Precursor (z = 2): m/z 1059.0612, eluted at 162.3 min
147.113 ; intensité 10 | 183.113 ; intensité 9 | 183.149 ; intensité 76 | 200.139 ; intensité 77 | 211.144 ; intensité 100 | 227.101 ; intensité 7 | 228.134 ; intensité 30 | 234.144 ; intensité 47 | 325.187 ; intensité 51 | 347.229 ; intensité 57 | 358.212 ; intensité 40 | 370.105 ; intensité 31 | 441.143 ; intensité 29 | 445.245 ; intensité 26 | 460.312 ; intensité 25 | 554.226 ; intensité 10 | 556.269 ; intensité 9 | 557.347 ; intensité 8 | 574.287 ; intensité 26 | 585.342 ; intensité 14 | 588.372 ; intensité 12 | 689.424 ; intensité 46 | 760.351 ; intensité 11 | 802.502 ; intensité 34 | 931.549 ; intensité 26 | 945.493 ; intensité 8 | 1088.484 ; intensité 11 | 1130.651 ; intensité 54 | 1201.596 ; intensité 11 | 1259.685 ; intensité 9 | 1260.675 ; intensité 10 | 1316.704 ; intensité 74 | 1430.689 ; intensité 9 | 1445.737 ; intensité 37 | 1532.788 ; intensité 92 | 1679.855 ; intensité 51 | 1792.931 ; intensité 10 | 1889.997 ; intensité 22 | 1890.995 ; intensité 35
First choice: NLPLFSEGEAQELTQILSK
How sure: very high
Modifications: none; Chemical formula: C94H153N23O32; Theoretical neutral mass: 2116.1052 Da; Error: +1.2 ppm; Explained intensity: 88%; Cleavages seen: 16 of 18; Protein: Synaptosomal-associated protein 47 (Snap47, Q8R570); Location: 351-369; Organism: Mus musculus; Order not fixed by the main ion series: N1-L2, A10-Q11
Assigned peaks: [(211.144, "internal LP"), (1532.788, "y14"), (200.139, "a2"), (183.149, "internal LP-CO"), (1316.704, "y12"), (347.229, "y3"), (1130.651, "y10"), (1679.855, "y15"), (325.187, "b3"), (234.144, "y2"), (689.424, "y6"), (358.212, "internal PLF"), (1445.737, "y13"), (1890.995, "y17+i"), (802.502, "y7"), (228.134, "b2"), (574.287, "internal PLFSE"), (445.245, "internal PLFS"), (931.549, "y8"), (460.312, "y4"), (1889.997, "y17"), (585.342, "b5"), (588.372, "y5"), (147.113, "y1"), (1792.931, "y16"), (1259.685, "y11"), (945.493, "y17²⁺"), (557.347, "a5")]

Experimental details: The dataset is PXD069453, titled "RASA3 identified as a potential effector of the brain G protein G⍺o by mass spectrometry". Origin (species): Mus musculus. The sample: material: whole brain lysate immunoprecipitate; treatment: control IgG IP; extract: gel plug in-gel tryptic digest. Proteins were digested with trypsin. Note that the instrument was Q Exactive Plus.